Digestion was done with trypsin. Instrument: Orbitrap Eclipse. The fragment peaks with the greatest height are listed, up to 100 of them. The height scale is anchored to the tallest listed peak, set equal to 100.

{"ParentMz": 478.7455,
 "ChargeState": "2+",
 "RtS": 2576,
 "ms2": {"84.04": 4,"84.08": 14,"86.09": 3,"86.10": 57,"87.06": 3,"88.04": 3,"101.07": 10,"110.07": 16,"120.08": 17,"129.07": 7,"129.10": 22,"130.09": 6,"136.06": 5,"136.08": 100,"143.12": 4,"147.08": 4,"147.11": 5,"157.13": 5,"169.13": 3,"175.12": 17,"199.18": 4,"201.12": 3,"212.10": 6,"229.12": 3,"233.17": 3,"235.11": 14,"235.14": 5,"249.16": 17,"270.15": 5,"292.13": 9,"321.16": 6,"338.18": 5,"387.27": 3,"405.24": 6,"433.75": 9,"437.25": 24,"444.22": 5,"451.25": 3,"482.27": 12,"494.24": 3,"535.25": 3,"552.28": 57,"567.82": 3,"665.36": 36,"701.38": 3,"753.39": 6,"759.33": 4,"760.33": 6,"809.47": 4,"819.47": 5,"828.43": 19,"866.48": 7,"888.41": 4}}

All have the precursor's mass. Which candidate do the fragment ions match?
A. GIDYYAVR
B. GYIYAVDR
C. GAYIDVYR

Final answer: C, GAYIDVYR. In terms of matched b and y ions, the counts are 1 for A, 1 for B and 8 for C.

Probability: 0.99
What each peak is: 136.08 [imm. Y]; 552.28 [y4]; 86.10 [imm. L/I]; 665.36 [y5]; 437.25 [y3]; 828.43 [y6]; 175.12 [y1]; 235.11 [internal-AY]; 101.07 [a2]; 292.13 [b3]; 129.07 [b2]; 321.16 [y2-NH3]; 338.18 [y2]; 201.12 [internal-ID-CO]; 535.25 [y4-NH3]; 229.12 [internal-ID]; 88.04 [imm. D]